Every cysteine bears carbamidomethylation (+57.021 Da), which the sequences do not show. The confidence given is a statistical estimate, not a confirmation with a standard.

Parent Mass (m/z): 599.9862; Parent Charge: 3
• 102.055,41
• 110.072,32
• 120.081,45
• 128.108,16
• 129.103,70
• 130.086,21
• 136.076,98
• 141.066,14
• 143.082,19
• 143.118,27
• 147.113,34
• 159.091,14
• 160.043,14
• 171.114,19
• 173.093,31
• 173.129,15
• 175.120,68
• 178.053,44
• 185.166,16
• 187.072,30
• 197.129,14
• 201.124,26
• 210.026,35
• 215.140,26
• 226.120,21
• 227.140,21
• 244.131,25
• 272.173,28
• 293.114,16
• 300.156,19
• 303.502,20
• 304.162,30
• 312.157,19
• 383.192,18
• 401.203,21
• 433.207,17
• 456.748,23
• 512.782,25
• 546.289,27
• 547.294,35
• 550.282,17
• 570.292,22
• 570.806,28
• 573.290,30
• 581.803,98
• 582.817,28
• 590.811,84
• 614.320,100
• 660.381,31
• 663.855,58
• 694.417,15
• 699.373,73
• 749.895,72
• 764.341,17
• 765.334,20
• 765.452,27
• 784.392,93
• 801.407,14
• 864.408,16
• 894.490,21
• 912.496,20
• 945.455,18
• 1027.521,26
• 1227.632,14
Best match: ADITAVSIDKPHFMPR
Assignment confidence: confident
Could also be: none found
PTMs: none
Elemental formula: C80H128N22O23S
Theoretical neutral mass: 1796.9243 Da
Precursor mass error: +6.9 ppm
Bonds covered: 12 of 15
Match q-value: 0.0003
Protein match: 5-methylthioadenosine/S-adenosylhomocysteine deaminase (mtaD, A0ABT6TFB0)
Protein positions: 366-381
Fragment assignments:
y10^2+ 614.320
y6 784.392
y12^2+ 699.373
y13^2+ 749.895
y1 175.120
y11^2+ 663.855
imm. F 120.081
b11-H2O^2+ 547.294
imm. H 110.072
b2 187.072
y2 272.173
y9^2+ 570.806
y8 1027.521
y7^2+ 456.748
b4 401.203
y7 912.496
b3 300.156
b4-H2O 383.192
y4 550.282
y10 1227.632

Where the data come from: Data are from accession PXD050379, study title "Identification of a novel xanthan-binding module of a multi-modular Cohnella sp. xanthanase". Biological source: Cohnella sp. Sample conditions: strain: 56 VKM B-36720; genome: JAZDQE000000000; material: culture supernatant (secretome); extract: in-gel tryptic digest. Cleaved with trypsin. Acquired on Q Exactive HF with HCD.